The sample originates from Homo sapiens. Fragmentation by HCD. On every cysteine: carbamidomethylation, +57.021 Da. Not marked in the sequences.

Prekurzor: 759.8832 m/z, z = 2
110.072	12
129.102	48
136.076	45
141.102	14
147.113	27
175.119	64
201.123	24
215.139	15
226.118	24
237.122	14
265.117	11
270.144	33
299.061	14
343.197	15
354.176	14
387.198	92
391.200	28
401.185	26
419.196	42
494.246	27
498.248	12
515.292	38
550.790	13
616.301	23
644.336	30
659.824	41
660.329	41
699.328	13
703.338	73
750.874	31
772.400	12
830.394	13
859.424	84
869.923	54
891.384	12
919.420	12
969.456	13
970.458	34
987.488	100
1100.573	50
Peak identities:
mz,ion
175.12,y1
201.12,b2
270.14,b3-H2O
387.20,y3
391.20,a4
401.19,b4-H2O
419.20,b4
494.25,y8 2+
515.29,y4
550.79,y9 2+
616.30,y10 2+
644.34,y5
659.82,y11 2+
660.33,b6
703.34,y12 2+
750.87,parent-H2O 2+
772.40,y6
859.42,y7
970.46,y8-NH3
987.49,y8
1100.57,y9
Leading candidate: ISSMIQSQEKPDR - confident, 99%
Formula: C62H107N19O23S; Calculated mass: 1517.7508 Da; Share of listed intensity explained: 70%; From protein: Aspartate--tRNA ligase, cytoplasmic (DARS1, P14868); Species: Homo sapiens; Observed mass: 1517.752 Da